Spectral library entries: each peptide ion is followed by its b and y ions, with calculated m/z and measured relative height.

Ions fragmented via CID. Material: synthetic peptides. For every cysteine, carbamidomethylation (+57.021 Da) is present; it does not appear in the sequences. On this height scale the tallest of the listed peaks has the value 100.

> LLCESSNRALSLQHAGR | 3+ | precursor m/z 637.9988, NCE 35
220.622,1 y4++
227.175,4 b2
232.140,1 y2
284.651,1 y5++
303.178,2 y3
341.193,2 y6++
384.709,2 y7++
387.206,4 b3
440.236,10 y4
441.251,2 y8++
476.770,2 y9++
480.732,2 b8++
516.249,7 b4
516.251,7 b9++
554.820,1 y10++
568.295,8 y5
572.793,3 b10++
603.281,3 b5
611.842,3 y11++
616.309,3 b11++
655.358,6 y12++
672.851,1 b12++
681.379,4 y6
690.313,2 b6
698.874,17 y13++
736.880,2 b13++
763.395,28 y14++
768.411,11 y7
804.356,1 b7
805.409,3 b14++
840.928,3 b15++
843.410,100 y15++
869.439,1 b16++
881.495,2 y8
899.952,7 y16++
952.532,1 y9
960.457,1 b8
1031.494,2 b9
1144.578,2 b10
1231.610,1 b11
1344.694,1 b12
1472.753,1 b13

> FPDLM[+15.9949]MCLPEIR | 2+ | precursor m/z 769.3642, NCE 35
245.128,2 b2
288.203,32 y2
360.155,15 b3
394.210,1 y6++
417.246,4 y3
473.239,15 b4
514.298,100 y4
533.248,3 y8++
589.790,3 y9++
620.275,12 b5
627.382,23 y5
647.304,3 y10++
695.830,59 y11++
751.315,43 b6
787.413,42 y6
911.346,9 b7
918.454,47 y7
1024.430,37 b8
1065.489,45 y8
1121.483,2 b9
1178.573,20 y9
1250.525,26 b10
1293.600,23 y10
1363.609,9 b11
1390.653,1 y11

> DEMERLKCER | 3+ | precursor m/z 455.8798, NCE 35
175.119,6 y1
232.600,2 y3++
245.077,15 b2
296.647,1 y4++
304.162,2 y2
331.134,1 b5++
353.189,2 y5++
376.117,2 b3
387.676,2 b6++
431.240,21 y6++
451.724,1 b7++
464.192,13 y3
495.761,20 y7++
505.160,2 b4
531.739,3 b8++
561.281,100 y8++
592.287,3 y4
596.260,5 b9++
625.803,6 y9++
661.261,2 b5
705.371,1 y5
774.345,2 b6
861.472,1 y6
902.440,1 b7
1062.471,1 b8

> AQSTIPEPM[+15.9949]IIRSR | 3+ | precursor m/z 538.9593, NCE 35
175.119,1 y1
200.103,9 b2
262.151,1 y2
266.172,1 y4++
287.135,2 b3
388.183,1 b4
396.231,1 y6++
444.758,2 y7++
501.267,9 b5
509.279,3 y8++
557.805,42 y9++
598.320,1 b6
614.348,7 y10++
664.871,32 y11++
677.363,1 b12++
708.387,100 y12++
720.879,1 b13++
727.362,1 b7
791.456,1 y6
824.415,1 b8
888.508,1 y7
971.450,1 b9
1017.551,1 y8

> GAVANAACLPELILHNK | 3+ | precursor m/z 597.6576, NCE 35
199.611,1 y3++
228.134,10 b3
256.153,1 y4++
261.156,1 y2
299.171,8 b4
369.237,1 y6++
398.215,1 y3
413.214,2 b5
482.285,3 y8++
484.251,6 b6
511.299,1 y4
555.289,100 b7
618.842,11 y10++
624.383,1 y5
654.361,78 y11++
689.879,41 y12++
715.319,1 b8
737.467,1 y6
765.909,1 b15++
828.403,1 b9
866.509,1 y7
867.472,1 y16++
963.562,2 y8
1054.499,1 b11
1076.646,1 y9
1236.677,1 y10
1280.667,1 b13

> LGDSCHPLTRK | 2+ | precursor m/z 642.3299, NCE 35
286.140,2 b3
303.214,4 y2
307.703,1 y5++
373.172,2 b4
376.232,4 y6++
384.161,1 b7++
404.262,7 y3
440.703,1 b8++
456.248,2 y7++
491.227,7 b9++
499.764,88 y8++
517.346,5 y4
533.202,6 b5
557.277,21 y9++
569.277,34 b10++
585.788,21 y10++
614.398,100 y5
670.261,52 b6
751.457,29 y6
767.314,3 b7
880.398,10 b8
911.488,5 y7
981.446,4 b9
998.520,4 y8
1113.547,1 y9
1137.547,3 b10
1170.568,1 y10

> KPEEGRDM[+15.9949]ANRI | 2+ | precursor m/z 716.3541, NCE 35
226.155,4 b2
288.203,3 y2
355.198,6 b3
402.246,3 y3
473.283,6 y4
474.738,9 y8++
484.240,14 b4
539.259,45 y9++
541.262,2 b5
603.780,55 y10++
620.318,82 y5
650.807,67 b11++
652.307,28 y11++
697.363,12 b6
735.345,9 y6
812.390,100 b7
891.447,1 y7
948.468,13 y8
959.425,1 b8
1030.462,1 b9
1077.511,5 y9
1144.505,1 b10
1206.553,1 y10